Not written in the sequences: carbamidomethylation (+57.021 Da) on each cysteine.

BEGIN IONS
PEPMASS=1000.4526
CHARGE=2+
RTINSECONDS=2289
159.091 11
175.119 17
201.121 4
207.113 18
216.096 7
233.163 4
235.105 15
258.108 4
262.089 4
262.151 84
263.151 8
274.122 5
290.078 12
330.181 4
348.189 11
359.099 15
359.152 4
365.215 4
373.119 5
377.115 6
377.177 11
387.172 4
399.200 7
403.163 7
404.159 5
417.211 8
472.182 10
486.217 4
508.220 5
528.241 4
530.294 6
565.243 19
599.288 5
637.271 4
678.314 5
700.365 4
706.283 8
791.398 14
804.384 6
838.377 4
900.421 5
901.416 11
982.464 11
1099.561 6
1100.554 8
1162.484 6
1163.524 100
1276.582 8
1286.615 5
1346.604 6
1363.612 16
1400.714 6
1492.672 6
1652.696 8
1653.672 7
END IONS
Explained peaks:
175.119	y1
262.151	y2
377.177	y3
565.243	y5
678.314	y6
791.398	y7
1163.524	y10
1276.582	y11
1363.612	y12
1652.696	y14
235.105	b2
348.189	b3
508.220	b4
637.271	b5
1492.672	b13
1346.604	y12-NH3
330.181	b3-H2O
706.283	b6-H2O
207.113	a2
201.121	internal-SL
274.122	internal-IC
290.078	internal-CE
403.163	internal-ICE
Matches:
1) SFICESLPCDLIGMN[+0.9840]SR	near certain
Mods: deamidation on N15 | Molecular formula: C83H134N22O29S3 | Monoisotopic mass: 1998.8849 Da | Precursor mass error: +2.9 ppm | Explained intensity: 66% | Cleavages seen: 13 of 16 | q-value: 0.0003 | Measured neutral mass: 1998.891 Da | Residues the ladder does not order: S1-F2, P8-D10

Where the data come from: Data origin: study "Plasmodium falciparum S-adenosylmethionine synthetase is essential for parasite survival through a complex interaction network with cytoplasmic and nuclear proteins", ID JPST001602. Experimental condition: organism: Plasmodium falciparum; strain: NF54; extract: streptavidin pull-down of biotinylated proteins; method: nanoLC-MS/MS Orbitrap Exploris 480 DDA positive mode. Digestion enzyme: trypsin. Spectra were acquired by HCD fragmentation.